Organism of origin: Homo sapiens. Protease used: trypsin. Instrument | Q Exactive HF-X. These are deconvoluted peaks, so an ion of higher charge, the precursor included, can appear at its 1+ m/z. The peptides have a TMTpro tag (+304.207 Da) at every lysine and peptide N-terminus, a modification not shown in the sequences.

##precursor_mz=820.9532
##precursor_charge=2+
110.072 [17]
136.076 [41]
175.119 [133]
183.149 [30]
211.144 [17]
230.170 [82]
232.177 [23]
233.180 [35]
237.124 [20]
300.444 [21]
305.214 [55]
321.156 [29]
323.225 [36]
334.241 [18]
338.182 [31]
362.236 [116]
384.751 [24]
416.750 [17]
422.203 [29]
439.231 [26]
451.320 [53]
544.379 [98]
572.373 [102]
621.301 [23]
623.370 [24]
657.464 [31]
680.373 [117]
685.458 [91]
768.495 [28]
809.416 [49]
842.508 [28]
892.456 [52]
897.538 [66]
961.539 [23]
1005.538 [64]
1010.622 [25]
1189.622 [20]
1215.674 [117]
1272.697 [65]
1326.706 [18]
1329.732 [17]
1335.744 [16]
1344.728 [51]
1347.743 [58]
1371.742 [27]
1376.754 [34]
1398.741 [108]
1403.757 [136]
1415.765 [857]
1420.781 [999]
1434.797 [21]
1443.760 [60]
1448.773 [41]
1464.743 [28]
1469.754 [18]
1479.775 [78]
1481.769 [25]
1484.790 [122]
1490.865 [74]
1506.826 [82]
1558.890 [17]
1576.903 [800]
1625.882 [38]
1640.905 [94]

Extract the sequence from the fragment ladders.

The neutral mass is 1639.892 Da for the 2+ precursor at m/z 820.9532.

y series, C-terminal residue first, counted from water plus a proton (19.018):
y1 175.119: +156.101 = R
y2 338.182: +163.063 = Y
y3 439.231: +101.049 = T
y5 680.373: +241.142 = a mass that would fit L/I + Q
y6 809.416: +129.043 = E
Gap from the last y ion to MH+: 831.48 = a gap, left open

The b ladder begins at 1.007 (a proton) and is read from the N-terminus:
b1 362.236: +361.229 = G with the terminal +304.21
b3 572.373: +210.137 = a mass that would fit L/I + P
b4 685.458: +113.085 = L/I
b6 961.539: +276.081 = a mass that would fit E + M(+15.99)

b 685.458 plus y 809.416 differs from the neutral mass plus two protons by 147.03 = M(+15.99)

What the steps support is G<210.137>LM[+15.9949]E<241.142>TYR; they leave the rest open. I and L are not distinguished.

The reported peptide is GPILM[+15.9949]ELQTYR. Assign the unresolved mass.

PI accounts for the 210.137 gap (calc. 210.137).
LQ accounts for the 241.142 gap (calc. 241.143).
Its calculated mass is 1639.893 Da, and the precursor gives 1639.892.

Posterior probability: 99%
Ion assignments:
175.119  y1
680.373  y5
1215.674  y10-CH4SO
362.236  b1
572.373  b3
544.379  a3
1640.905  parent
685.458  b4
897.538  b6-CH4SO
1005.538  y8-CH4SO
305.214  intact tag
892.456  y7-CH4SO
809.416  y6
1448.773  b10-H2O
136.076  immonium Y
338.182  y2
657.464  a4
422.203  y3-NH3
321.156  y2-NH3
768.495  b5-CH4SO
439.231  y3
1010.622  b7-CH4SO
961.539  b6
334.241  a1